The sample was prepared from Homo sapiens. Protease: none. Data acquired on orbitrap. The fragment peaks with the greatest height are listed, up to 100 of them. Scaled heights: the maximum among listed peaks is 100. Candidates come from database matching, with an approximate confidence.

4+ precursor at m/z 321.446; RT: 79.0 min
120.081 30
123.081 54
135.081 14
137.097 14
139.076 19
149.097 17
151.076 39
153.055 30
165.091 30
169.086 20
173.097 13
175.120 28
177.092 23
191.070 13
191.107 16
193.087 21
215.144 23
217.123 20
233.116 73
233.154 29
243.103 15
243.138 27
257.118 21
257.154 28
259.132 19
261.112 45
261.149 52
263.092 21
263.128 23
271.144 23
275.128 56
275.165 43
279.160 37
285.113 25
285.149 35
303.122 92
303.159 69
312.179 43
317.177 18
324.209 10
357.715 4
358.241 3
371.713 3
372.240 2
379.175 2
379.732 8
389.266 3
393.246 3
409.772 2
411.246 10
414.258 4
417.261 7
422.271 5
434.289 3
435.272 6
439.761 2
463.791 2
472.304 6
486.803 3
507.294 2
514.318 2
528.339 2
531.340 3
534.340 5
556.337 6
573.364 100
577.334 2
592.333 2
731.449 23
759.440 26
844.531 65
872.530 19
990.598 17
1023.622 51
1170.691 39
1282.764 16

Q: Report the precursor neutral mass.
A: Mass (neutral) 1281.755 Da, computed as (m/z − 1.00728) × 4.

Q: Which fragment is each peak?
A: 175.12 (y1 +R), 312.18 (y2 +H), 411.25 (y3 +V), 507.29 (y7++), 417.26 (b3 +RLF), 573.36 (b4 +R), 759.44 (b5 +W), 872.53 (b6 +L), 556.34 (b4-NH3), 371.71 (b5-NH3++), 389.27 (a3), 731.45 (a5), 844.53 (a6), 1282.76 (prec), 120.08 (imm. F)

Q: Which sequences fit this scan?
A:
1. RLFRWLVHR | 99%